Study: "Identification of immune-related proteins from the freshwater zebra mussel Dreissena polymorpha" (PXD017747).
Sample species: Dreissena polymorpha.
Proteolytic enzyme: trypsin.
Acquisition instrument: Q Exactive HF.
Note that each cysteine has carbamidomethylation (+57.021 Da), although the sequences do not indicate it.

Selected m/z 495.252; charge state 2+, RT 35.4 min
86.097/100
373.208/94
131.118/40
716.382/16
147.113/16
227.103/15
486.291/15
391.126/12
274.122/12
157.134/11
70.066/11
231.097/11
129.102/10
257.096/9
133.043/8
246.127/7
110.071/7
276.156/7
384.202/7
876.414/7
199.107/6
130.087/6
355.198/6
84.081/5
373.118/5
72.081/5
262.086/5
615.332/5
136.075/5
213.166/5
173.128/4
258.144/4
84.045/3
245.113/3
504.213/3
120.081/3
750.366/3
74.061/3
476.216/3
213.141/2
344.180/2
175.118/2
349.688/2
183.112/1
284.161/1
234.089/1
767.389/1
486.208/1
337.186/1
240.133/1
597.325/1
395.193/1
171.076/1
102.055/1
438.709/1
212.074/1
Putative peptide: LCTEIPEK [fairly high]
Mods: only the fixed ones
Monoisotopic mass: 988.4899 Da
Explained intensity: 78%
Bond coverage: 7 of 7
Fragment ions: 147.113: y1, 276.156: y2, 373.208: y3, 486.291: y4, 615.332: y5, 716.382: y6, 876.414: y7, 438.709: y7^2, 274.122: b2, 504.213: b4, 129.102: y1-18, 130.087: y1-17, 258.144: y2-18, 355.198: y3-18, 597.325: y5-18, 349.688: y6-18^2, 246.127: a2, 476.216: a4, 199.107: internal-PE-28, 227.103: internal-PE, 231.097: internal-TE, 234.089: internal-CT-28, 262.086: internal-CT, 344.180: internal-TEI, 373.118: internal-CTE-18, 391.126: internal-CTE, 70.066: Imm-P, 74.061: Imm-T, 84.045: Imm-E-18, 84.081: Imm-K-17, 86.097: Imm-L/I, 102.055: Imm-E, 133.043: Imm-C(cam)